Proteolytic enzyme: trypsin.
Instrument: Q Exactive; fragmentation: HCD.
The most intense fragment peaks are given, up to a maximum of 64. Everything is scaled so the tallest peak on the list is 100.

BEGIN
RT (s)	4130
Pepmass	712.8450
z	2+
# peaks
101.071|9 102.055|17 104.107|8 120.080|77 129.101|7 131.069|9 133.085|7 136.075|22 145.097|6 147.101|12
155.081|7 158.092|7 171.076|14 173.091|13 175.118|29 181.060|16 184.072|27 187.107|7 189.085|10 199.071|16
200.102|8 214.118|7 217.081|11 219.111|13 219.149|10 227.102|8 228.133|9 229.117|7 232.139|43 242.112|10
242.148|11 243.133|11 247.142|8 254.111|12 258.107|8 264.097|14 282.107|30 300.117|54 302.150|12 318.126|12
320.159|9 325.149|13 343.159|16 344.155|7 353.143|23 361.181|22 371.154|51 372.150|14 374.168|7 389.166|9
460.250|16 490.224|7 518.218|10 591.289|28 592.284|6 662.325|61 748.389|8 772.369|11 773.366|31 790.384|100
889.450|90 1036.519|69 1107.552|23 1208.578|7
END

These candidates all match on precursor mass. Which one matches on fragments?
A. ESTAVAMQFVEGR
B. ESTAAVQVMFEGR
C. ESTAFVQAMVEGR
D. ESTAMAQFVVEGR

The peptide is ESTAFVQAMVEGR (C). b and y ions that find a matching peak: 9 for A, 8 for B, 13 for C and 9 for D.

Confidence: near certain
Assignments: 790.384 is y7, 889.450 is y8, 120.080 is immonium F, 1036.519 is y9, 662.325 is y6, 300.117 is b3-18, 371.154 is b4-18, 232.139 is y2, 175.118 is y1, 591.289 is y5, 1107.552 is y10, 361.181 is y3, 102.055 is a1, 199.071 is b2-18, 460.250 is y4, 173.091 is internal TA, 219.111 is internal AF, 318.126 is b3, 302.150 is internal AMV, 217.081 is b2, 772.369 is y7-18, 189.085 is a2, 219.149 is internal FV-28, 518.218 is b5-18, 228.133 is internal VQ, 389.166 is b4, 101.071 is immonium Q, 320.159 is internal TAF, 200.102 is internal QA, 247.142 is internal FV, 229.117 is internal VE, 344.155 is y3-17, 155.081 is internal TA-18, 158.092 is y1-17, 145.097 is internal TA-28